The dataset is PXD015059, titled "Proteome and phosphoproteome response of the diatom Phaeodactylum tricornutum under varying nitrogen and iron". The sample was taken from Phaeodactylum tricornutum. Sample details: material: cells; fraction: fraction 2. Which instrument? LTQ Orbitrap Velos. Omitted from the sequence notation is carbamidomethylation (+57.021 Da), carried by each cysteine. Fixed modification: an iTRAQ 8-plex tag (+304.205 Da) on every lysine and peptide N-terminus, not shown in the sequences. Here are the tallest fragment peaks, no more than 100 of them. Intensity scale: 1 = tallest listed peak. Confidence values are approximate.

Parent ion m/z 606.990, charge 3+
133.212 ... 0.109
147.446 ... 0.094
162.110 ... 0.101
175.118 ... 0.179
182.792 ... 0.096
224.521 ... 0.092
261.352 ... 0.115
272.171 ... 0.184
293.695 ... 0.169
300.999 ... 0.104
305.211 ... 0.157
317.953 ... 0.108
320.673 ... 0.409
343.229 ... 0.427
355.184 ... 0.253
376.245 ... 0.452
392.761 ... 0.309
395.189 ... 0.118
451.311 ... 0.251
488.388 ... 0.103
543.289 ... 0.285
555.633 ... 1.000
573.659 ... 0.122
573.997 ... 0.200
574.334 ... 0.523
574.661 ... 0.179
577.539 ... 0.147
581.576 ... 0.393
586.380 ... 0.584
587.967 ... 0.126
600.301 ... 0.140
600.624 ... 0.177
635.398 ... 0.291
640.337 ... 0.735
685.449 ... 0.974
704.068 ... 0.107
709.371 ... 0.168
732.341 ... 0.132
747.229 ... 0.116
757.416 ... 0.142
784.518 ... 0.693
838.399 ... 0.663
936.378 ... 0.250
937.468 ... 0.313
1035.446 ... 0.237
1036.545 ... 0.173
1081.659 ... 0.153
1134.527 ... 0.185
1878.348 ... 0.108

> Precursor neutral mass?
1817.948 Da; that is (m/z − 1.00728) times 3.

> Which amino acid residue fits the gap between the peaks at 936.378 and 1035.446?
Gap: 99.068 | Match: valine (V) | Residue mass: 99.068

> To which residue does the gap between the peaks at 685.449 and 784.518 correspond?
They sit 99.069 apart, and that matches valine (V) (residue mass 99.068).

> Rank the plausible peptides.
1. APIVVVES(ph)PPSSPR (prob. 0.99)

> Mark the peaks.
- 175.118: y1
- 272.171: y2
- 305.211: intact tag
- 320.673: y6 2+
- 355.184: y7-H3PO4 2+
- 376.245: b1
- 543.289: y5
- 574.334: p-H3PO4 3+
- 574.661: p-H3PO4 3+ isotope
- 586.380: b3
- 640.337: y6
- 685.449: b4
- 784.518: b5
- 838.399: y8-H3PO4
- 936.378: y8
- 937.468: y9-H3PO4
- 1035.446: y9
- 1036.545: y10-H3PO4
- 1081.659: b8-H3PO4
- 1134.527: y10

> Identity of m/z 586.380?
The signal at m/z 586.380 corresponds to b3, namely the first 3 residues (API), charge 1+.

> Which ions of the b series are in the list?
b1, b3, b4 and b5.

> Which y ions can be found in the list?
y1, y2, y5, y6, y8, y9 and y10.